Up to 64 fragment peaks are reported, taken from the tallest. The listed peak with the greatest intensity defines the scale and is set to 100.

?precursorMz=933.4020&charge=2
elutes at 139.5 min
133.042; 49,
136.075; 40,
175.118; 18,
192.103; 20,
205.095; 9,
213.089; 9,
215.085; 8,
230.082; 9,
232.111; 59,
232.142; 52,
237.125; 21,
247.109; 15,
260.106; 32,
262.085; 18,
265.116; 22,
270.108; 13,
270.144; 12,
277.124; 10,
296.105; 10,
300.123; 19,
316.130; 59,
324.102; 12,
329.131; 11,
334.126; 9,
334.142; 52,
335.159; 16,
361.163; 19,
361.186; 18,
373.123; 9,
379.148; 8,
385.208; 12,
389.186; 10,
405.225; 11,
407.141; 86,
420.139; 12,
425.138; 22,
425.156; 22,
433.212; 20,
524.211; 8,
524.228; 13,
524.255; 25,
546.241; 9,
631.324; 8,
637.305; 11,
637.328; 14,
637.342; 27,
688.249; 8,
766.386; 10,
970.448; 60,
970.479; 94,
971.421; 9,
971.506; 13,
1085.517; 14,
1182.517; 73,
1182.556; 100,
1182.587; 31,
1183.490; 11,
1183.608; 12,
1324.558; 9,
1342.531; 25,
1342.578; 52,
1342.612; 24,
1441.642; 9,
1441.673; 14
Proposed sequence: YTC[+57.0215]VC[+57.0215]PDGFELYEGR
Assignment confidence: 0.99
Other contenders: nothing close
Modified residues: carbamidomethylation on C3 and carbamidomethylation on C5 | Precursor error: +7.2 ppm | Share of listed intensity explained: 62% | Backbone bonds with an ion: 12 of 14 | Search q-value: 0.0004 | Taxon: Xenopus laevis | Order not fixed by the main ion series: Y1-T2, G8-F9
Explained peaks: 133.042: immonium C(cam), 136.075: immonium Y, 175.118: y1, 205.095: internal GF, 213.089: internal PD, 232.111: internal C[+57.0215]V-CO, 232.142: y2, 237.125: a2, 247.109: b2-H2O, 260.106: internal C[+57.0215]V, 262.085: internal TC[+57.0215], 265.116: b2, 270.108: internal PDG, 277.124: internal FE, 316.130: internal GFE-H2O, 334.142: internal GFE, 361.186: y3, 373.123: internal C[+57.0215]PD, 407.141: b3-H2O, 420.139: internal C[+57.0215]VC[+57.0215], 425.156: b3, 524.211: b4, 524.255: y4, 637.328: y5, 766.386: y6, 970.448: y8, 1085.517: y9, 1182.556: y10, 1324.558: b11-H2O, 1342.531: b11, 1342.578: y11, 1441.642: y12

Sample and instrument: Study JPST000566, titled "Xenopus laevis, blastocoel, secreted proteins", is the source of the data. In terms of species, the sample is from Xenopus laevis. NanoLC-MS/MS with miniaturized spray columns on Orbitrap Fusion Lumos, TripleTOF 5600 or Q Exactive. Proteins were cut into peptides with trypsin.